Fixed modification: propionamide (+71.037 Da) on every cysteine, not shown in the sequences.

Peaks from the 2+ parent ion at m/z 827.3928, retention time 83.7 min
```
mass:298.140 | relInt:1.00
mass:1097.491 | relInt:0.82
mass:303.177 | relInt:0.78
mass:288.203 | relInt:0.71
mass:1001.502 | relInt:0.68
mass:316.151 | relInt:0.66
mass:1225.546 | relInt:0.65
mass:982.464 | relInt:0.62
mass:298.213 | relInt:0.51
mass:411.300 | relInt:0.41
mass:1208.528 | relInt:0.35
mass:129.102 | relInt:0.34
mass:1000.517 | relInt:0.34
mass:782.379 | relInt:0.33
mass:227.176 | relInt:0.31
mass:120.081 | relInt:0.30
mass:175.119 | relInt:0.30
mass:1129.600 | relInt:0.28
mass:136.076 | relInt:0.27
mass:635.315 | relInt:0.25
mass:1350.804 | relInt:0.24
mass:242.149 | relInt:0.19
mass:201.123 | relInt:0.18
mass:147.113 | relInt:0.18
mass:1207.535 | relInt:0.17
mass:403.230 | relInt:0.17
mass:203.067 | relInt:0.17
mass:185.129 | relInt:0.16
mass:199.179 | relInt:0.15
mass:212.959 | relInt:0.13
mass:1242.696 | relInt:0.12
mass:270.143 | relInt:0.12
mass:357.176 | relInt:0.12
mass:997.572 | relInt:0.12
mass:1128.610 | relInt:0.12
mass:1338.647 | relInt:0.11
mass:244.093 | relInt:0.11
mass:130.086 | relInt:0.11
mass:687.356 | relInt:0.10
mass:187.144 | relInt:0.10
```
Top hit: DSLLQDGE(me)FTMDLR - 90%
Matched intensity: 60% | Bond coverage: 10 of 13 | Observed mass: 1652.771 Da | Order taken from the database: D1-S2, G7-E8, T10-M11
Fragment ions: imm. F = 120.081; y1 = 175.119; int. LL-CO = 199.179; int. SL = 201.123; b2 = 203.067; int. LL = 227.176; int. LQ = 242.149; int. QD = 244.093; y2 = 288.203; b3-H2O = 298.140; b3 = 316.151; int. LQD = 357.176; y3 = 403.230; y5 = 635.315; y6 = 782.379; y8 = 982.464; y9 = 1097.491; y10-H2O = 1207.535; y10-NH3 = 1208.528; y10 = 1225.546; y11 = 1338.647

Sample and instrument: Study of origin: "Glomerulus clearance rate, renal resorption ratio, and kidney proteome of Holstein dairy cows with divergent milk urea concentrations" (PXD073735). Sample source (organism): Bos taurus. The sample: strain: German Holstein; material: kidney cortex and medulla; medium: total mixed ration, 15% crude protein. enzyme=trypsin. MS used: Q Exactive HF.